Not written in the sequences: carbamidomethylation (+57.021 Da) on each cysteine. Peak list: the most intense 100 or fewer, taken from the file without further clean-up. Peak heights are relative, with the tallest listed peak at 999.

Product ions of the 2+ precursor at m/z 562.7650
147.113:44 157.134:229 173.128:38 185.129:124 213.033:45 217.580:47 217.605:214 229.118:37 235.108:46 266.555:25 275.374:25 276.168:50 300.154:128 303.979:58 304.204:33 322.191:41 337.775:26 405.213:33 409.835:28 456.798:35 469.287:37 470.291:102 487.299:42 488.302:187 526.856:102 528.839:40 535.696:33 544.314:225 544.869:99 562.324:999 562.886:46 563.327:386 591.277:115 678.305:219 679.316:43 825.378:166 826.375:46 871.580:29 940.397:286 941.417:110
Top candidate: ALDFSGEETR - firm
Mods: none; Elemental formula: C47H73N13O19; Error: +0.8 ppm; Share of listed intensity explained: 32%; Cleavages seen: 6 of 9; Source protein: Solute carrier family 7 member 3a (slc7a3a, F1R9X0); Protein positions: 17-26; Protein's organism: Danio rerio; Order not shown by the fragments: A1-L2, S5-G6, T9-R10
Peak identities: 157.13 = a2 | 185.13 = b2 | 229.12 = internal LD | 235.11 = internal FS | 276.17 = y2 | 300.15 = b3 | 405.21 = y3 | 591.28 = b6 | 678.31 = y6 | 825.38 = y7 | 826.38 = y7 13C | 940.40 = y8

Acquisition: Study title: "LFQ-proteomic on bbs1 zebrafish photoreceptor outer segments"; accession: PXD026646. The sample was taken from Danio rerio. Sample details: material: photoreceptor outer segments (retina); genotype: bbs1 knockout; time: adult, 5 months; extract: sucrose gradient enriched outer segments. The protein sample was treated with trypsin for digestion. Note that the data were acquired on Q Exactive HF with HCD fragmentation.